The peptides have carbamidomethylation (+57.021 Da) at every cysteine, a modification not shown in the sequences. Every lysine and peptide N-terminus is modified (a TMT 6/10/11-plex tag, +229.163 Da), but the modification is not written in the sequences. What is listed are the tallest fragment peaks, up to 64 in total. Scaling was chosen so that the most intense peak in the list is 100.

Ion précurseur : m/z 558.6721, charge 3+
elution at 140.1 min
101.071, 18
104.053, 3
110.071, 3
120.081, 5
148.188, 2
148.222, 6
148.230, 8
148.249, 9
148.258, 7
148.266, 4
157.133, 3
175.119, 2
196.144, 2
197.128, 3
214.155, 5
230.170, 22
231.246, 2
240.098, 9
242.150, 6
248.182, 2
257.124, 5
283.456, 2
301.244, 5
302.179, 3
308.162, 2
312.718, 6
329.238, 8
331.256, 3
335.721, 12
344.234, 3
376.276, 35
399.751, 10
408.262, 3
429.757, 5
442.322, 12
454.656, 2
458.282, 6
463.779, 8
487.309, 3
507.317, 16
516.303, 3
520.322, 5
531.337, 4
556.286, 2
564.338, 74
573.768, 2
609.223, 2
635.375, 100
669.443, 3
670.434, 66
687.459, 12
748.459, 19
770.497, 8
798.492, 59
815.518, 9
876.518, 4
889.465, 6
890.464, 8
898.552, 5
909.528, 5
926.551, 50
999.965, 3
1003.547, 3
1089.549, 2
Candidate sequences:
#1 VLDLQQIAGMK (0.99)
Formula: C69[13C]8H134N16[15N]2O20S
Explained intensity: 72%
Bonds covered: 9 of 10
Observed mass: 1672.994 Da
Order taken from the database: D3-L4
Matched peaks:
immonium Q	101.071
immonium M	104.053
int LQ-28	214.155
tag ion	230.170
int LQ	242.150
int QQ	257.124
a1	301.244
b1	329.238
y1	376.276
b2	442.322
y2	507.317
y3	564.338
y4	635.375
b4	670.434
y5	748.459
a5	770.497
b5	798.492
y6	876.518
a6	898.552
b6-17	909.528
b6	926.551

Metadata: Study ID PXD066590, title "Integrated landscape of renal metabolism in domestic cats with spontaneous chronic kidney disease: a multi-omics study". Sample: Felis catus. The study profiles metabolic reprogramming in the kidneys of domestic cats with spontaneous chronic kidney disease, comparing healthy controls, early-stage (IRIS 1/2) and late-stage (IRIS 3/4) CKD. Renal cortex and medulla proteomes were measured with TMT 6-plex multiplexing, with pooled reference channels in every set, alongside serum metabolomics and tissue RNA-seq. Sample details: material: kidney medulla. Digestion: trypsin. Instrument: Orbitrap Fusion Lumos.